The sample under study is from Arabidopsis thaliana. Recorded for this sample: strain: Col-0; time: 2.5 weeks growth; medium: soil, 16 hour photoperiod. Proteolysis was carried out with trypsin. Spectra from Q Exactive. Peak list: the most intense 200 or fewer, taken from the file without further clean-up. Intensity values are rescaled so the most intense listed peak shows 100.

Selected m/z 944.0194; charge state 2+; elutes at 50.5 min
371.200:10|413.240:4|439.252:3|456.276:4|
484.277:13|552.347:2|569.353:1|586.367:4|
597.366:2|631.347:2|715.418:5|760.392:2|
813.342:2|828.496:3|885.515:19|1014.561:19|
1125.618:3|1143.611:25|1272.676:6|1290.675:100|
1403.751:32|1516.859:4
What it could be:
1. AALDLIFEEGLENIIAR	99%
Mods: none | Chemical formula: C85H139N21O27 | Calculated mass: 1886.0149 Da | Error: +4.9 ppm | Bond coverage: 9 of 16 | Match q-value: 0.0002 | Neutral mass: 1886.024 Da
Peaks accounted for: b4+ at 371.200; internal-ALDL at 413.240; b5+ at 484.277; y5-NH3+ at 569.353; y5+ at 586.367; b6+ at 597.366; y6+ at 715.418; y7+ at 828.496; y8+ at 885.515; y9+ at 1014.561; y10+ at 1143.611; y11-H2O+ at 1272.676; y11+ at 1290.675; y12+ at 1403.751; y13+ at 1516.859